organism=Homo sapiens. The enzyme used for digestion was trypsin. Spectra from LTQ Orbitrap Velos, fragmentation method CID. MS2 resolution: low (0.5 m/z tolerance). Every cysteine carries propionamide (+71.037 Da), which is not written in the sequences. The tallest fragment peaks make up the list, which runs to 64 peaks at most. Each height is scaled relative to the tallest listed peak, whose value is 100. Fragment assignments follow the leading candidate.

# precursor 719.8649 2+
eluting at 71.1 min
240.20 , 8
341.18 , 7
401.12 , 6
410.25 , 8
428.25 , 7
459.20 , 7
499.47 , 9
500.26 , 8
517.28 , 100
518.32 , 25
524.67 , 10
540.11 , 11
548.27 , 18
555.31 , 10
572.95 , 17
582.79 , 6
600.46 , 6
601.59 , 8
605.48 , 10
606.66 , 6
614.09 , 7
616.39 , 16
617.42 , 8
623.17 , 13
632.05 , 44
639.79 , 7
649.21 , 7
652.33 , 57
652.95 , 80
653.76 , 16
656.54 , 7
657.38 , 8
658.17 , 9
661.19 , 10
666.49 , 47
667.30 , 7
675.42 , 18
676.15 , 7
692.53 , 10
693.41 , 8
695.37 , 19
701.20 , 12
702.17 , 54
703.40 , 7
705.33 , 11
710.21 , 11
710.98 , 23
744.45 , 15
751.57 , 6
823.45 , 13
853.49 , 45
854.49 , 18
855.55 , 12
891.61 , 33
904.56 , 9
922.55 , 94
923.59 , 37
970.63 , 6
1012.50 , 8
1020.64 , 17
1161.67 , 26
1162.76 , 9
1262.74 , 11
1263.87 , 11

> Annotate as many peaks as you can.
517.28 [y6], 616.39 [y7 +V], 744.45 [y8 +K], 891.61 [y9 +F], 1020.64 [y10 +E], 548.27 [b5], 695.37 [b6 +F], 823.45 [b7 +K], 922.55 [b8 +V], 1161.67 [b11 +PAA], 1262.74 [b12 +T], 632.05 [b12²⁺], 675.42 [b13²⁺ +S], 401.12 [b4-H2O], 904.56 [b8-H2O], 710.98 [p-H2O²⁺], 518.32 [y6 iso1], 617.42 [y7 iso1], 923.59 [b8 iso1], 1162.76 [b11 iso1], 1263.87 [b12 iso1]

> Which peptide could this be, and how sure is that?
{"FAAEEFKVPAATSA": "near certain, 99%"}

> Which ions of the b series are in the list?
b5, b6, b7, b8, b11, b12 and b13.

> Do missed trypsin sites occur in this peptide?
1; cleavage was missed after K7.

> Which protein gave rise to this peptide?
Ubiquitin-fold modifier 1 (UFM1, P61960), residues 35 to 48.